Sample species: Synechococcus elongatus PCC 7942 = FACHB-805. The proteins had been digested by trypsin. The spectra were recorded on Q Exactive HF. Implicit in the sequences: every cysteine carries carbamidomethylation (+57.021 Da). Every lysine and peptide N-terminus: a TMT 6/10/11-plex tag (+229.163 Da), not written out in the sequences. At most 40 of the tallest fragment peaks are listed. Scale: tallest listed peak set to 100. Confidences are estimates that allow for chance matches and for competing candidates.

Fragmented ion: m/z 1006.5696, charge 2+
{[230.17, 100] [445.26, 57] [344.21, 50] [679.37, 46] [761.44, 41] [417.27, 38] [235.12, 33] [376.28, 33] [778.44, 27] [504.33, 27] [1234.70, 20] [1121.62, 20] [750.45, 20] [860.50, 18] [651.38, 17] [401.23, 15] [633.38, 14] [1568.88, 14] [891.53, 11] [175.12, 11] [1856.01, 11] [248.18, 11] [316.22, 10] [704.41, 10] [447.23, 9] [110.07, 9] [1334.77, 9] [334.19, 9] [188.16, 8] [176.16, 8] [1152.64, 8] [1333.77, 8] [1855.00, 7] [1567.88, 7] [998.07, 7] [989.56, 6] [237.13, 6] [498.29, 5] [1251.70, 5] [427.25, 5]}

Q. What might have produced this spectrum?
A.
- NTPHVINFVGAEQK, very high

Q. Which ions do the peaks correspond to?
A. 376.28 y1 | 504.33 y2 | 633.38 y3 | 704.41 y4 | 761.44 y5 | 860.50 y6 | 1121.62 y8 | 1234.70 y9 | 1333.77 y10 | 1567.88 y12 | 344.21 b1 | 445.26 b2 | 679.37 b4 | 778.44 b5 | 891.53 b6 | 1152.64 b8 | 1251.70 b9 | 989.56 y7-H2O | 427.25 b2-H2O | 316.22 a1 | 417.27 a2 | 651.38 a4 | 750.45 a5 | 235.12 int(PH) | 237.13 int(HV) | 334.19 int(PHV) | 110.07 imm(H) | 230.17 whole tag | 1334.77 y10 iso1

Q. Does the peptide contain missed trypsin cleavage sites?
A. No site was missed.

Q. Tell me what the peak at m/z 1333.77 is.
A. m/z 1333.77 is y10: the last 10 residues (VINFVGAEQK), charge 1+.

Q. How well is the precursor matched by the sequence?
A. The computed m/z is 1006.5701; the error is therefore -0.5 ppm.